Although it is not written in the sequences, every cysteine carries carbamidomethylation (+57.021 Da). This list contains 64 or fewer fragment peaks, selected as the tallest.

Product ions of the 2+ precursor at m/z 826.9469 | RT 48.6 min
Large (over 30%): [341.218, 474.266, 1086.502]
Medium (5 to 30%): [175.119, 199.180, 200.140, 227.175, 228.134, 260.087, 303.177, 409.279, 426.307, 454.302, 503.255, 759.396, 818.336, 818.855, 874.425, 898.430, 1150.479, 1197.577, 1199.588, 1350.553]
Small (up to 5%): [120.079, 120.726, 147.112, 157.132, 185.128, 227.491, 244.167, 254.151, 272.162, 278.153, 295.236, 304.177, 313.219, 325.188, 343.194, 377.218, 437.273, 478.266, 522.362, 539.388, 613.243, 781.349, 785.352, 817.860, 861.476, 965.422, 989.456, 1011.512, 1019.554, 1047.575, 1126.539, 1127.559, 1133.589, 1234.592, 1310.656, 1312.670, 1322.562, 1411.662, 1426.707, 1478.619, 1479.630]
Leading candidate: ILNLLPDDAVDPTTR (high, 99%)
Modified residues: none
Calculated mass: 1651.8781 Da
Bonds covered: 10 of 14
Protein: Serpin B10 (SERPINB10, A5PJK0)
Protein positions: 166-180
Organism: Bos taurus
Measured neutral mass: 1651.879 Da
Fragment ions: y1 (175.119), y3 (377.218), y4 (474.266), y7 (759.396), y8 (874.425), y9 (989.456), y10 (1086.502), y11 (1199.588), y12 (1312.670), y13 (1426.707), b2 (227.175), b3 (341.218), b4 (454.302), b4-NH3 (437.273), b10-NH3 (1047.575), a2 (199.180), a3 (313.219), a4 (426.307), int. LN-CO (200.140), int. LN (228.134), int. PDDAVD (613.243)

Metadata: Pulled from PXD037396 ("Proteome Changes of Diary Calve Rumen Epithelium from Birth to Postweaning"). Source organism: Bos taurus. Sample conditions: strain: Holstein; material: rumen epithelium. Proteins were subjected to digestion with trypsin. Fragmentation was carried out by HCD, with Q Exactive HF as the instrument.